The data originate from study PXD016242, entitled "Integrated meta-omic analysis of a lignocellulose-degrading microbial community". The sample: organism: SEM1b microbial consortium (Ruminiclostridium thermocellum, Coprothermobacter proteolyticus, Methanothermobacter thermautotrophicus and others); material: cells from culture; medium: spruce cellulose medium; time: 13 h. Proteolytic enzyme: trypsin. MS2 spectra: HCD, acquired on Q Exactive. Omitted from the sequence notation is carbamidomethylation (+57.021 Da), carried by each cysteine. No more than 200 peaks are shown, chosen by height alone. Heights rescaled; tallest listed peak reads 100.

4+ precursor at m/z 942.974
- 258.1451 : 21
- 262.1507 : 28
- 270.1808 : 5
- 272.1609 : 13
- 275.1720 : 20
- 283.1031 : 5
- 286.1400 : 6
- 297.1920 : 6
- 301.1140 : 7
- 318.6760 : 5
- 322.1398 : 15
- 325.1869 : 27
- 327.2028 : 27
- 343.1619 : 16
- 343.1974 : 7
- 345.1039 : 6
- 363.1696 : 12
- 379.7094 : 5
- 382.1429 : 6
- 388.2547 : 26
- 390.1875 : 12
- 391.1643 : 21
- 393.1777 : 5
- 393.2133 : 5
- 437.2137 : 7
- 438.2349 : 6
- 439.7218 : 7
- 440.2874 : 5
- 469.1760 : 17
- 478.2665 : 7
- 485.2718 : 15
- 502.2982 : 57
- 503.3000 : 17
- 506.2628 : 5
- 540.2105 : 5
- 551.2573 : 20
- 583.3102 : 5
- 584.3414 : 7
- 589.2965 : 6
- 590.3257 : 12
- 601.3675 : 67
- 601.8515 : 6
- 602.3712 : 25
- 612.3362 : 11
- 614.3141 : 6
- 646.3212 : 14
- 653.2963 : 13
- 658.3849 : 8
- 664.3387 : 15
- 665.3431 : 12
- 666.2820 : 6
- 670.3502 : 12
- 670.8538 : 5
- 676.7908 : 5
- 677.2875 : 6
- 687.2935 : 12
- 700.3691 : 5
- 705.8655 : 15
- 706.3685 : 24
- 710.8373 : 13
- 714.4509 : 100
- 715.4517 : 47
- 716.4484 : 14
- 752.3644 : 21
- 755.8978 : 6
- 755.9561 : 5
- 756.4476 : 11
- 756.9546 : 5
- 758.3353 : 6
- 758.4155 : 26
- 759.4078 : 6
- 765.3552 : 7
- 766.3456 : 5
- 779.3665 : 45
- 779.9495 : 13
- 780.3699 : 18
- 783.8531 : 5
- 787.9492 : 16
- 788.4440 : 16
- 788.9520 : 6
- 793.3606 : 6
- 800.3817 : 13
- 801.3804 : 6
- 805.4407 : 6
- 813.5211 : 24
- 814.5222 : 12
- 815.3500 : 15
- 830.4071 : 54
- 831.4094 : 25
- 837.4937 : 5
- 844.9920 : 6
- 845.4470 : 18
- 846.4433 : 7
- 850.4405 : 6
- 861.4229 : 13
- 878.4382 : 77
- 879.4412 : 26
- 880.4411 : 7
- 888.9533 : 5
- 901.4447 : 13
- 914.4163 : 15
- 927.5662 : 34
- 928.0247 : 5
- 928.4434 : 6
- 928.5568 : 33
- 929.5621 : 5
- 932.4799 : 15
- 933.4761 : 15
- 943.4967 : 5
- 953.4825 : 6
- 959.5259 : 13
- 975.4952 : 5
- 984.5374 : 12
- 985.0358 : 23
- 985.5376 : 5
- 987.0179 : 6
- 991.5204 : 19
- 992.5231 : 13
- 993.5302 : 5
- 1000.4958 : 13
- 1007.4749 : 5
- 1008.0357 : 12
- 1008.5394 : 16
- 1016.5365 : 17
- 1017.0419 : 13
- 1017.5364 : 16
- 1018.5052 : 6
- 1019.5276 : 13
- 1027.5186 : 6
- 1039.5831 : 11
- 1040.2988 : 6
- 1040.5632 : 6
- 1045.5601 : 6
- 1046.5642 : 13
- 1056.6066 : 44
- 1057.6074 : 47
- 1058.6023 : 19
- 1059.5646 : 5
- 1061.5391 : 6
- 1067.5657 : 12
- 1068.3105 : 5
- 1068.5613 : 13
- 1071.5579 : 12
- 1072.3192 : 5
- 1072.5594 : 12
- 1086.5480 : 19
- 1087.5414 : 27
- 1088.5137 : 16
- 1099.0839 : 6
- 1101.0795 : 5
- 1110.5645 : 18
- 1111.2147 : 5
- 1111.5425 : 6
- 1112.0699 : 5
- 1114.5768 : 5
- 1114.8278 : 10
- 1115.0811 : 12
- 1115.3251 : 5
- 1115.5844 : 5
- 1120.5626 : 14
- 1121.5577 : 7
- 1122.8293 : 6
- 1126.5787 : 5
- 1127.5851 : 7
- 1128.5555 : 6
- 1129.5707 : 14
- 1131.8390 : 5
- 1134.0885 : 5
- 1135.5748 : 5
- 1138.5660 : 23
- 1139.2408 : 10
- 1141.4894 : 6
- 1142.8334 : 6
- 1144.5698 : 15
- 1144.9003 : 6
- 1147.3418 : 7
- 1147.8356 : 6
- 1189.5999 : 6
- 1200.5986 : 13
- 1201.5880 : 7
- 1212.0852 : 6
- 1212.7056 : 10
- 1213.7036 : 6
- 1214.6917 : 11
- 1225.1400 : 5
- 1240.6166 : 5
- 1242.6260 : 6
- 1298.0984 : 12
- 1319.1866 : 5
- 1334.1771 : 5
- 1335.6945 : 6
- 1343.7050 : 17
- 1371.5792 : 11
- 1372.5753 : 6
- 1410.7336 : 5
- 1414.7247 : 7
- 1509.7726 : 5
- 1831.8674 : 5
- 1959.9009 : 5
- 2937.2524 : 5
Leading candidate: AISAYMVDTGDTELTVLKSGAEGSSEVENVIVNLQK at M+1 (25%) or AISAYMVDTGDTELTVLKSGAEGSSEVEN(deam)VIVNLQK (15%)
Deamidation and a 13C precursor both add about 1 Da.
Neutral mass: 3767.867 Da (M+1 peak)
Peak annotations, assuming the first:
mz,ion
714.4509,y6
878.4382,y17-NH3^2
601.3675,y5
502.2982,y4
715.4517,y6 isotope
1057.6074,y9 isotope
1056.6066,y9
927.5662,y8
325.1869,b4-H2O
327.2028,int NVI
388.2547,y3
602.3712,y5 isotope
813.5211,y7
258.1451,y2-NH3
275.1720,y2
1058.6023,y9 2nd isotope
503.3000,y4 isotope
343.1619,int VEN
485.2718,y4-NH3
322.1398,int SAY
716.4484,y6 2nd isotope
272.1609,b3
814.5222,y7 isotope
1039.5831,y9-NH3
584.3414,y5-NH3
478.2665,a5
343.1974,b4
805.4407,y23^3
1018.5052,b20-NH3^2
506.2628,b5
440.2874,int IVNL